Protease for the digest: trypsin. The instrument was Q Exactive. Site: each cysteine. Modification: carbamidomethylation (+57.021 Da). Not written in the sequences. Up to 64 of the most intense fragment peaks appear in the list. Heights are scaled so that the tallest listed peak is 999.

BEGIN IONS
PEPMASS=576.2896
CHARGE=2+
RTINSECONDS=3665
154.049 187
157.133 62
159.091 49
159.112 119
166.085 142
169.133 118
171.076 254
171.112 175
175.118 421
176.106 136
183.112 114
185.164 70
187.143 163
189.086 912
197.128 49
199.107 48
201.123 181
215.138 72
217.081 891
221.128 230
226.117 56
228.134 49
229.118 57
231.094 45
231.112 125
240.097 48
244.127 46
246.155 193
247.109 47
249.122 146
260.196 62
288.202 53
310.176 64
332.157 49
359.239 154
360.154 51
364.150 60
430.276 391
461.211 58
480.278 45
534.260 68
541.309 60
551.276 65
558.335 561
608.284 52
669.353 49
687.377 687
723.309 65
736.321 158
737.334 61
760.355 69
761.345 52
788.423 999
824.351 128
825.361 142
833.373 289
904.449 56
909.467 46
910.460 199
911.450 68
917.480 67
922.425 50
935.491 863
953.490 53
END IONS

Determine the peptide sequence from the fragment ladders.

Precursor at m/z 576.2896 and 2+, hence neutral mass 1150.565 Da.

y ladder as read from the C-terminus, with water plus a proton (19.018) as the base:
y1 175.118: +156.100 = R
y2 246.155: +71.037 = A
y3 359.239: +113.084 = L/I
y4 430.276: +71.037 = A
y5 558.335: +128.059 = Q
y6 687.377: +129.042 = E
y7 788.423: +101.046 = T
y8 935.491: +147.068 = F
The gap from the last y ion to the whole peptide (MH+) is 216.08, which corresponds to a gap that fits D + T, or E + S (order open)

The b ions, taken from the N-terminus, build up from a proton (1.007):
b2 217.081: +216.074 = a gap that fits D + T, or E + S (order open)
b3 364.150: +147.069 = F

Combined: <gap 216.074>FTEQALAR. These steps give only the mass of each gap. Leu and Ile weigh the same, so both are written L.

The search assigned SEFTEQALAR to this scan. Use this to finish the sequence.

216.074: SE, 216.075 by calculation
Whole peptide: calculated 1150.562 Da, measured 1150.565.

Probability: 0.99
Fragment annotation:
788.42 → y7
189.09 → a2
217.08 → b2
935.49 → y8
687.38 → y6
558.34 → y5
175.12 → y1
430.28 → y4
221.13 → FT-CO internal
246.16 → y2
359.24 → y3
249.12 → FT internal
231.11 → FT-H2O internal
917.48 → y8-H2O
364.15 → b3
541.31 → y5-NH3